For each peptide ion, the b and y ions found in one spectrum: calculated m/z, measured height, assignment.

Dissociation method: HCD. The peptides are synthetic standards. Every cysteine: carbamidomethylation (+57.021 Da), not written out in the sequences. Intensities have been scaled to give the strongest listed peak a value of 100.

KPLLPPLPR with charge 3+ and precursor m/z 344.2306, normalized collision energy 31
175.119: 33 = y1
226.155: 9 = b2
272.172: 60 = y2
290.184: 6 = y5^2
339.239: 29 = b3
385.256: 11 = y3
452.323: 100 = b4
482.309: 82 = y4
549.376: 16 = b5
579.361: 8 = y5

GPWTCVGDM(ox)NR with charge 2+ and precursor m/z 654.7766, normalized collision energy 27
155.081: 53 = b2
175.119: 12 = y1
289.162: 5 = y2
341.161: 42 = b3
436.197: 16 = y3
442.208: 26 = b4
551.224: 12 = y4
577.740: 9 = y9^2
602.239: 9 = b5
608.246: 92 = y5
626.266: 19 = y10^2
701.308: 10 = b6
707.314: 55 = y6
758.329: 2 = b7
867.345: 79 = y7
873.356: 3 = b8
968.392: 100 = y8
1154.472: 34 = y9

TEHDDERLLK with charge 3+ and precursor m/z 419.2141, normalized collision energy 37
147.113: 100 = y1
187.144: 3 = y3^2
231.098: 30 = b2
260.197: 27 = y2
265.195: 7 = y4^2
329.716: 64 = y5^2
364.130: 25 = b6^2
373.281: 12 = y3
387.229: 8 = y6^2
442.181: 54 = b7^2
444.743: 16 = y7^2
483.183: 11 = b4
498.723: 6 = b8^2
513.272: 51 = y8^2
529.382: 18 = y4
555.265: 2 = b9^2
577.794: 1 = y9^2
598.210: 19 = b5
658.425: 77 = y5
727.253: 2 = b6
773.452: 45 = y6
883.354: 5 = b7
888.479: 75 = y7
996.438: 1 = b8

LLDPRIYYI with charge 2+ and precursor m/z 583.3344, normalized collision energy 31
132.102: 9 = y1
227.175: 8 = b2
295.165: 7 = y2
342.202: 4 = b3
595.356: 3 = b5
824.466: 100 = y6
871.504: 10 = b7
939.493: 11 = y7
1034.567: 5 = b8
1052.578: 4 = y8

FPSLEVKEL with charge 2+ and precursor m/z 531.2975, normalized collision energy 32
132.102: 11 = y1
245.128: 27 = b2
261.145: 5 = y2
332.160: 10 = b3
389.239: 36 = y3
401.229: 9 = b7^2
445.245: 2 = b4
457.763: 100 = y8^2
465.750: 4 = b8^2
488.308: 20 = y4
574.287: 10 = b5
617.350: 17 = y5
673.356: 9 = b6
730.435: 18 = y6
801.451: 8 = b7
817.467: 48 = y7
914.519: 18 = y8
930.493: 2 = b8

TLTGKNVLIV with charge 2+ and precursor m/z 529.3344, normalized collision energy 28
118.086: 33 = y1
215.139: 31 = b2
231.170: 38 = y2
357.711: 13 = b7^2
414.253: 14 = b8^2
501.303: 4 = b5
615.346: 7 = b6
714.414: 48 = b7
742.482: 6 = y7
827.499: 100 = b8
843.530: 35 = y8
940.583: 20 = b9

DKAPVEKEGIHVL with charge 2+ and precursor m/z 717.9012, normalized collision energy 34
132.102: 3 = y1
231.170: 12 = y2
244.129: 70 = b2
315.166: 100 = b3
368.229: 33 = y3
412.219: 3 = b4
511.287: 7 = b5
512.295: 3 = y9^2
538.335: 16 = y5
560.822: 51 = y10^2
596.340: 20 = y11^2
602.820: 31 = b11^2
640.330: 14 = b6
652.354: 14 = b12^2
667.377: 12 = y6
768.425: 2 = b7
795.472: 18 = y7
897.468: 2 = b8
924.515: 22 = y8
954.489: 2 = b9
1023.583: 10 = y9
1067.573: 6 = b10
1120.636: 73 = y10
1191.673: 13 = y11
1204.632: 2 = b11

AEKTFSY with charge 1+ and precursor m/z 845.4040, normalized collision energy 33
182.081: 8 = y1
201.087: 20 = b2
269.113: 33 = y2
329.182: 33 = b3
430.230: 100 = b4
517.229: 3 = y4
577.298: 36 = b5
645.324: 34 = y5
664.330: 24 = b6
774.367: 3 = y6

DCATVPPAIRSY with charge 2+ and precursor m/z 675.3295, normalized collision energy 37
182.081: 15 = y1
276.065: 38 = b2
347.102: 9 = b3
353.698: 3 = y6^2
402.224: 5 = y7^2
425.214: 3 = y3
448.150: 6 = b4
538.298: 2 = y4
609.336: 3 = y5
706.388: 9 = y6
803.441: 100 = y7
902.509: 9 = y8
1003.557: 8 = y9
1074.594: 6 = y10

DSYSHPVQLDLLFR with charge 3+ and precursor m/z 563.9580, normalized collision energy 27
175.119: 6 = y1
203.066: 31 = b2
274.681: 3 = y4^2
322.187: 22 = y2
366.130: 1 = b3
393.674: 2 = b7^2
435.271: 45 = y3
457.704: 15 = b8^2
514.246: 3 = b9^2
548.355: 53 = y4
550.827: 12 = y9^2
571.759: 9 = b10^2
590.221: 10 = b5
619.356: 18 = y10^2
628.301: 2 = b11^2
662.872: 32 = y11^2
663.382: 100 = y5
744.404: 93 = y12^2
776.466: 54 = y6
786.342: 23 = b7
787.920: 9 = y13^2
904.525: 15 = y7
914.400: 31 = b8
1027.484: 6 = b9
1100.646: 39 = y9
1142.511: 10 = b10

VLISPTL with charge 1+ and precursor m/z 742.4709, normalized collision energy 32
213.160: 40 = b2
233.150: 20 = y2
326.244: 14 = b3
330.202: 100 = y3
413.276: 12 = b4
417.234: 40 = y4
510.329: 2 = b5
530.318: 2 = y5
611.376: 2 = b6

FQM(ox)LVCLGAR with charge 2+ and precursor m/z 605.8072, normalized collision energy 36
175.119: 37 = y1
246.156: 3 = y2
276.134: 57 = b2
303.178: 25 = y3
416.262: 19 = y4
423.170: 26 = b3
536.254: 3 = b4
576.292: 99 = y5
675.361: 99 = y6
788.445: 100 = y7
935.480: 40 = y8